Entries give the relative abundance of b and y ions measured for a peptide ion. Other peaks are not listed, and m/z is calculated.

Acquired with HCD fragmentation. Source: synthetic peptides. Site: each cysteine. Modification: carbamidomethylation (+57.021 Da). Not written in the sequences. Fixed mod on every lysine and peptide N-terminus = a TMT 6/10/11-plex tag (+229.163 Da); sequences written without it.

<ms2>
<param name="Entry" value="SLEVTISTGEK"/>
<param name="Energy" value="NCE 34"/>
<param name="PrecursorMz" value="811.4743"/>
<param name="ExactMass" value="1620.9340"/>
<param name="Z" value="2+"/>
<peaks>
<Peak mz="317.202" intensity="52" label="b1"/>
<Peak mz="376.276" intensity="64" label="y1"/>
<Peak mz="430.286" intensity="36" label="b2"/>
<Peak mz="505.318" intensity="10" label="y2"/>
<Peak mz="559.329" intensity="100" label="b3"/>
<Peak mz="562.340" intensity="35" label="y3"/>
<Peak mz="658.397" intensity="53" label="b4"/>
<Peak mz="663.387" intensity="26" label="y4"/>
<Peak mz="750.419" intensity="69" label="y5"/>
<Peak mz="759.445" intensity="50" label="b5"/>
<Peak mz="863.504" intensity="25" label="y6"/>
<Peak mz="872.529" intensity="24" label="b6"/>
<Peak mz="959.561" intensity="14" label="b7"/>
<Peak mz="964.551" intensity="42" label="y7"/>
<Peak mz="1060.609" intensity="4" label="b8"/>
<Peak mz="1063.620" intensity="24" label="y8"/>
<Peak mz="1117.630" intensity="3" label="b9"/>
<Peak mz="1192.662" intensity="15" label="y9"/>
<Peak mz="1246.673" intensity="9" label="b10"/>
<Peak mz="1305.746" intensity="9" label="y10"/>
</peaks>
</ms2>

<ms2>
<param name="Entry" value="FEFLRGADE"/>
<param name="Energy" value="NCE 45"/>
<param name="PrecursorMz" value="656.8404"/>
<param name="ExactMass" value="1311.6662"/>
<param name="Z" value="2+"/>
<peaks>
<Peak mz="148.060" intensity="16" label="y1"/>
<Peak mz="263.087" intensity="21" label="y2"/>
<Peak mz="377.239" intensity="33" label="b1"/>
<Peak mz="461.771" intensity="9" label="b5^2"/>
<Peak mz="490.282" intensity="2" label="b6^2"/>
<Peak mz="506.281" intensity="100" label="b2"/>
<Peak mz="525.800" intensity="3" label="b7^2"/>
<Peak mz="547.247" intensity="6" label="y5"/>
<Peak mz="583.314" intensity="12" label="b8^2"/>
<Peak mz="653.350" intensity="79" label="b3"/>
<Peak mz="660.331" intensity="9" label="y6"/>
<Peak mz="766.434" intensity="23" label="b4"/>
<Peak mz="807.400" intensity="18" label="y7"/>
<Peak mz="936.442" intensity="11" label="y8"/>
</peaks>
</ms2>

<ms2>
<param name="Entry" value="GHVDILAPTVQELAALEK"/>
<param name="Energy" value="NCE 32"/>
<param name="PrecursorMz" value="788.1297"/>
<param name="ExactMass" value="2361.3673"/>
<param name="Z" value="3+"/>
<peaks>
<Peak mz="319.677" intensity="13" label="b4^2"/>
<Peak mz="376.219" intensity="22" label="b5^2"/>
<Peak mz="376.276" intensity="38" label="y1"/>
<Peak mz="424.251" intensity="2" label="b2"/>
<Peak mz="432.761" intensity="21" label="b6^2"/>
<Peak mz="468.279" intensity="31" label="b7^2"/>
<Peak mz="505.318" intensity="73" label="y2"/>
<Peak mz="516.806" intensity="4" label="b8^2"/>
<Peak mz="523.319" intensity="4" label="b3"/>
<Peak mz="567.329" intensity="11" label="b9^2"/>
<Peak mz="616.864" intensity="6" label="b10^2"/>
<Peak mz="618.402" intensity="58" label="y3"/>
<Peak mz="638.346" intensity="15" label="b4"/>
<Peak mz="680.893" intensity="25" label="b11^2"/>
<Peak mz="689.440" intensity="68" label="y4"/>
<Peak mz="714.419" intensity="5" label="y11^2"/>
<Peak mz="745.414" intensity="87" label="b12^2"/>
<Peak mz="749.938" intensity="1" label="y12^2"/>
<Peak mz="751.430" intensity="16" label="b5"/>
<Peak mz="760.477" intensity="58" label="y5"/>
<Peak mz="801.956" intensity="25" label="b13^2"/>
<Peak mz="837.475" intensity="18" label="b14^2"/>
<Peak mz="864.514" intensity="36" label="b6"/>
<Peak mz="872.993" intensity="4" label="b15^2"/>
<Peak mz="873.561" intensity="21" label="y6"/>
<Peak mz="935.551" intensity="100" label="b7"/>
<Peak mz="1002.603" intensity="13" label="y7"/>
<Peak mz="1130.662" intensity="11" label="y8"/>
<Peak mz="1133.652" intensity="5" label="b9"/>
<Peak mz="1229.730" intensity="2" label="y9"/>
<Peak mz="1232.720" intensity="12" label="b10"/>
<Peak mz="1330.778" intensity="1" label="y10"/>
<Peak mz="1360.779" intensity="2" label="b11"/>
<Peak mz="1427.831" intensity="5" label="y11"/>
<Peak mz="1489.821" intensity="2" label="b12"/>
</peaks>
</ms2>

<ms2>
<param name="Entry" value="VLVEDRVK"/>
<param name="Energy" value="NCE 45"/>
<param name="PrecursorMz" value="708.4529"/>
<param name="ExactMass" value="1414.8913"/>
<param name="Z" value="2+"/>
<peaks>
<Peak mz="329.239" intensity="100" label="b1"/>
<Peak mz="373.740" intensity="2" label="y4^2"/>
<Peak mz="376.276" intensity="63" label="y1"/>
<Peak mz="442.323" intensity="78" label="b2"/>
<Peak mz="471.285" intensity="4" label="b6^2"/>
<Peak mz="475.344" intensity="32" label="y2"/>
<Peak mz="541.391" intensity="35" label="b3"/>
<Peak mz="544.337" intensity="2" label="y7^2"/>
<Peak mz="631.445" intensity="59" label="y3"/>
<Peak mz="670.434" intensity="19" label="b4"/>
<Peak mz="746.472" intensity="27" label="y4"/>
<Peak mz="785.461" intensity="36" label="b5"/>
<Peak mz="875.515" intensity="5" label="y5"/>
<Peak mz="941.562" intensity="9" label="b6"/>
<Peak mz="974.583" intensity="10" label="y6"/>
<Peak mz="1087.667" intensity="23" label="y7"/>
</peaks>
</ms2>

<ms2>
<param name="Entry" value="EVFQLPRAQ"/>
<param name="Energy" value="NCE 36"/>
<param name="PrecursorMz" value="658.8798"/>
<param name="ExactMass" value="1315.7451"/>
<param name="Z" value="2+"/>
<peaks>
<Peak mz="359.213" intensity="46" label="b1"/>
<Peak mz="374.215" intensity="2" label="y3"/>
<Peak mz="458.281" intensity="37" label="b2"/>
<Peak mz="471.267" intensity="28" label="y4"/>
<Peak mz="584.352" intensity="12" label="y5"/>
<Peak mz="605.350" intensity="34" label="b3"/>
<Peak mz="712.410" intensity="13" label="y6"/>
<Peak mz="733.408" intensity="100" label="b4"/>
<Peak mz="846.492" intensity="68" label="b5"/>
<Peak mz="859.478" intensity="34" label="y7"/>
<Peak mz="943.545" intensity="2" label="b6"/>
<Peak mz="958.547" intensity="49" label="y8"/>
</peaks>
</ms2>

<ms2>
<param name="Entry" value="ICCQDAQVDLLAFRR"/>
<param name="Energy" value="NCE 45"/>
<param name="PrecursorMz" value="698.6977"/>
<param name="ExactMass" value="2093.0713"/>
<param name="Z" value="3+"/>
<peaks>
<Peak mz="175.119" intensity="100" label="y1"/>
<Peak mz="239.648" intensity="2" label="y3^2"/>
<Peak mz="275.166" intensity="5" label="y4^2"/>
<Peak mz="331.220" intensity="3" label="y2"/>
<Peak mz="331.708" intensity="9" label="y5^2"/>
<Peak mz="343.254" intensity="70" label="b1"/>
<Peak mz="388.250" intensity="30" label="y6^2"/>
<Peak mz="445.764" intensity="2" label="y7^2"/>
<Peak mz="478.288" intensity="3" label="y3"/>
<Peak mz="495.298" intensity="2" label="y8^2"/>
<Peak mz="503.285" intensity="95" label="b2"/>
<Peak mz="549.326" intensity="10" label="y4"/>
<Peak mz="594.846" intensity="7" label="y10^2"/>
<Peak mz="663.316" intensity="31" label="b3"/>
<Peak mz="775.494" intensity="10" label="y6"/>
<Peak mz="791.374" intensity="14" label="b4"/>
<Peak mz="906.401" intensity="89" label="b5"/>
<Peak mz="977.438" intensity="18" label="b6"/>
<Peak mz="989.589" intensity="3" label="y8"/>
<Peak mz="1105.497" intensity="8" label="b7"/>
<Peak mz="1319.592" intensity="3" label="b9"/>
</peaks>
</ms2>